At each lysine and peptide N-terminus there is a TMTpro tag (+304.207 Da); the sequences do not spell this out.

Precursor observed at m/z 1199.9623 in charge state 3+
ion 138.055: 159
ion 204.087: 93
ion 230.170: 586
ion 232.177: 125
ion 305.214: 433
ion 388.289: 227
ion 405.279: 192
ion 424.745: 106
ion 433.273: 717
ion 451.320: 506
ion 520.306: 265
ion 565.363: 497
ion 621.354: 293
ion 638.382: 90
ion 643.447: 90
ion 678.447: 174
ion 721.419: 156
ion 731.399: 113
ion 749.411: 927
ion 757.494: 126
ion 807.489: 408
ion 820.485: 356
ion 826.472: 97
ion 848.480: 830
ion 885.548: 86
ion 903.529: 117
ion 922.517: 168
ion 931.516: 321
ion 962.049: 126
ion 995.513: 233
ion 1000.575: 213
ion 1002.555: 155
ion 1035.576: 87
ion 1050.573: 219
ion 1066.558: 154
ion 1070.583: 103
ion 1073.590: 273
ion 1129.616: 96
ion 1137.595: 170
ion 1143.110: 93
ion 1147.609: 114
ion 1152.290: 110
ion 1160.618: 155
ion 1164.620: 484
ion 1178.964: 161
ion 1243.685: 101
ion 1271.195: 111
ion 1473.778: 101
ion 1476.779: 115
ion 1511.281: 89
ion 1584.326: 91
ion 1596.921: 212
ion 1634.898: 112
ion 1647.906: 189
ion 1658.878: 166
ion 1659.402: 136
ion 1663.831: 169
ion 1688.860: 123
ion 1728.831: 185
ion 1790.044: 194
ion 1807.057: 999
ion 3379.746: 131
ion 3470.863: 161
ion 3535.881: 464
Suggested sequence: QSTQVM[+15.9949]AASM[+15.9949]SAFDPLKNQDEINK, probability 99%
PTMs: oxidation on M6 and oxidation on M10
Calculated mass: 3596.8636 Da
Bond coverage: 17 of 23
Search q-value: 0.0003
Species: Mus musculus
Measured neutral mass: 3596.865 Da
Order not fixed by the main ion series: S9-D14, P15-L16
Explained peaks:
305.214,intact tag
405.279,a1
433.273,b1
451.320,y1
520.306,b2
565.363,y2
621.354,b3
643.447,int PLK
678.447,y3
721.419,a4
731.399,b4-H2O
749.411,b4
757.494,int PLKN
807.489,y4
820.485,a5
848.480,b5
885.548,int PLKNQ
922.517,y5
931.516,b6-CH4SO
995.513,b6
1000.575,int PLKNQD
1002.555,b7-CH4SO
1050.573,y6
1066.558,b7
1073.590,b8-CH4SO
1137.595,b8
1160.618,b9-CH4SO
1164.620,y7
1596.921,y8
1790.044,y10-NH3
1807.057,y10

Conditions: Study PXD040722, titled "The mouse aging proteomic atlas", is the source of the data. organism=Mus musculus. enzyme=trypsin. Note that the instrument was Orbitrap Fusion Lumos.